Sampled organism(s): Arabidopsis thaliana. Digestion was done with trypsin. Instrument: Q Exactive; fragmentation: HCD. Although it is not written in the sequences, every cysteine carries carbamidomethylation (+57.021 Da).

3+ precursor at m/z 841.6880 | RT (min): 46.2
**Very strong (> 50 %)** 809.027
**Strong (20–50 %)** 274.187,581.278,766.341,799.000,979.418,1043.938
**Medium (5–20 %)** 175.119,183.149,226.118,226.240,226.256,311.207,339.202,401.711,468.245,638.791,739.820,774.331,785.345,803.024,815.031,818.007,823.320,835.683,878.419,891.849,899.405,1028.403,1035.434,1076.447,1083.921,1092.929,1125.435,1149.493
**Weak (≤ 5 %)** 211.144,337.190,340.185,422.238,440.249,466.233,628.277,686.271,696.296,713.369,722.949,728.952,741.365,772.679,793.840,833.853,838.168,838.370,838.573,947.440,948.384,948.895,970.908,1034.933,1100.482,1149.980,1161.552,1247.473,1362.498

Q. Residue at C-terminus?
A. Arginine, R.

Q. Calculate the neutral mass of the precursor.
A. By the relation M = (m/z − 1.00728) × 3, M is 2522.042 Da.

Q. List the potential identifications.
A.
1) AGPIECLHS(+79.97)SDDTEEERNEVR (good)
2) AGPIECLHSS(+79.97)DDTEEERNEVR (speculative)
The peaks do not settle the modification site.

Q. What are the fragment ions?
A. 809.027: p-98(3+); 799.000: y19(3+); 274.187: y2; 1043.938: y17-98(2+); 979.418: y16-98(2+); 581.278: y9(2+); 183.149: int(PI-28); 774.331: y13-98(2+); 818.007: y20(3+); 311.207: a4; 226.118: b3; 638.791: y10(2+); 835.683: p-18(3+); 175.119: y1; 899.405: y15-98(2+); 823.320: y13(2+); 739.820: y12(2+); 1125.435: b19(2+); 1028.403: y16(2+); 1092.929: y17(2+); 878.419: b8; 401.711: y6(2+); 468.245: b5; 891.849: y14(2+); 1076.447: b19-98(2+); 339.202: b4; 1083.921: y17-18(2+); 948.895: y15(2+)+i; 337.190: y5(2+); 1100.482: y18-98(2+); 466.233: y7(2+); 741.365: b7; 1362.498: b12; 340.185: int(PIE); 948.384: y15(2+); 1247.473: b11; 211.144: int(PI); 628.277: b6; 440.249: a5; 947.440: b9-98; 1161.552: y9; 713.369: a7